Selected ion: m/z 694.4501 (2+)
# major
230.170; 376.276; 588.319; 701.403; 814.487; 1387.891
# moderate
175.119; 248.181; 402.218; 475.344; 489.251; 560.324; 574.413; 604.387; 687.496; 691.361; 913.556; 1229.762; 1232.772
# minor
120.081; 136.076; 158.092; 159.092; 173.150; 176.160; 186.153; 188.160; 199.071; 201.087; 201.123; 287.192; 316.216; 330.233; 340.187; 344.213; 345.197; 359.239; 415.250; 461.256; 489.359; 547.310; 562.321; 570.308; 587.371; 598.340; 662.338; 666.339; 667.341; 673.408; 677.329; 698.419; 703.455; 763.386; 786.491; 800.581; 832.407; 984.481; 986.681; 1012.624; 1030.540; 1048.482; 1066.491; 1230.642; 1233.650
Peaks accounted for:
- cleaved tag, 230.170
- precursor, 1387.891
- y(1), 376.276
- b(5), 701.403
- b(4), 588.319
- b(6), 814.487
- y(2), 475.344
- b(2), 402.218
- b(3), 489.251
- a(4), 560.324
- b(7), 913.556
- y(3), 574.413
- y(4), 687.496
- y(5), 800.581
- a(5), 673.408
- a(3), 461.256
- b(8), 1012.624
- b(1), 287.192
- y(7), 986.681
- a(6), 786.491
- b(4)-H2O, 570.308
Peptide candidates:
1. (+229.16)-GDSVILVVK(+229.16)	high, 99%
Molecular formula: C58[13C]8H116N12[15N]2O17
Theoretical neutral mass: 1386.8852 Da
Precursor error: +0.3 ppm
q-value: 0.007
Observed mass: 1386.886 Da
Order taken from the database: none

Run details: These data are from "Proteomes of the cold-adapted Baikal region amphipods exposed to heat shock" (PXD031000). The sample: organism: Eulimnogammarus cyaneus; material: whole body; mixed conditions: heat shock (24.6 °C, 24 h), control 6 °C before and after exposition, pooled reference. Digestion enzyme: trypsin. Acquisition was done on Q Exactive. Fragment peaks have been charge-reduced to 1+ wherever their charge could be determined.